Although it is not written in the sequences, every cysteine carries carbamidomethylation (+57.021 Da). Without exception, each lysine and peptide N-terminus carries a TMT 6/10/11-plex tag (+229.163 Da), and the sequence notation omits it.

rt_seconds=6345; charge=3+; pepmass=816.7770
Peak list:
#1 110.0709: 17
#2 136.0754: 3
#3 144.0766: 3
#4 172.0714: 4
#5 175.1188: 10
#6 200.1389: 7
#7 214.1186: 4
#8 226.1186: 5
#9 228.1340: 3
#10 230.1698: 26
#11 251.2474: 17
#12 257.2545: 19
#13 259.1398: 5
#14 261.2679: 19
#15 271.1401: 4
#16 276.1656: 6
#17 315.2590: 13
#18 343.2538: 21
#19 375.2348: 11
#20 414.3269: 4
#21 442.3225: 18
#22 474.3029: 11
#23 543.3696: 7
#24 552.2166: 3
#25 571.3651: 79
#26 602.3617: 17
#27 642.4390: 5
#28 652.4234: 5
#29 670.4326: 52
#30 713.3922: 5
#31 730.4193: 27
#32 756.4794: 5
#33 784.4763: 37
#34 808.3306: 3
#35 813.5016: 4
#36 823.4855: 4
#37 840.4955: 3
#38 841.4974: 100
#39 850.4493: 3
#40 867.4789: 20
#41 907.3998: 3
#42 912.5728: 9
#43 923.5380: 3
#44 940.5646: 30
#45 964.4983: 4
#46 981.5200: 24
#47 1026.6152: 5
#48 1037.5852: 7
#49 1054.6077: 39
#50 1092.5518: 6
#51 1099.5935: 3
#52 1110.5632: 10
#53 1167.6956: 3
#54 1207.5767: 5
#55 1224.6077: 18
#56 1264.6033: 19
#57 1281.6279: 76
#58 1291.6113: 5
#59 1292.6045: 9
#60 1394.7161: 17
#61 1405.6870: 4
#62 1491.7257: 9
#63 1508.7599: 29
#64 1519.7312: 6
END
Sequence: IVEVNGVNIGNENHQQVVTR, 0.99
Formula: C101[13C]4H175N32[15N]O34 | Calculated monoisotopic mass: 2447.3084 Da | Error: +0.3 ppm | Explained intensity: 89% | Cleavages seen: 19 of 19 | From protein: Na(+)/H(+) exchange regulatory cofactor NHE-RF1 (MGAL_10B090183, A0A8B6EU84) | Neutral mass: 2447.309 Da | Order not shown by the fragments: none
Peak annotations:
110.07  imm(H)
144.08  NG-CO internal
172.07  NG internal
175.12  y1
200.14  NI-CO internal
214.12  VN internal
228.13  NI internal
230.17  cleaved tag
259.14  y2-NH3
271.14  VNG internal
276.17  y2
315.26  a1
343.25  b1
375.23  y3
414.33  a2
442.32  b2
474.30  y4
543.37  a3
571.37  b3
602.36  y5
642.44  a4
652.42  b4-H2O
670.43  b4
713.39  y6-NH3
730.42  y6
756.48  a5
784.48  b5
813.50  a6
823.49  b6-H2O
841.50  b6
850.45  y7-NH3
867.48  y7
912.57  a7
923.54  b7-NH3
940.56  b7
964.50  y8-NH3
981.52  y8
1026.62  a8
1037.59  b8-NH3
1054.61  b8
1092.55  y9-H2O
1110.56  y9
1167.70  b9
1207.58  y10-NH3
1224.61  y10
1264.60  y11-NH3
1281.63  y11
1394.72  y12
1491.73  y13-NH3
1508.76  y13

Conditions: Organism of origin: Mytilus galloprovincialis. The sample: run type: fraction series; material: gills; mixed conditions: control, solvent control (acetone) and TDCPP 10 µg/L at 7 and 28 days; extract: high pH reversed-phase peptide fraction; fraction: fraction 4. Digestion enzyme: trypsin. Mass spectrometer: LTQ Orbitrap Elite.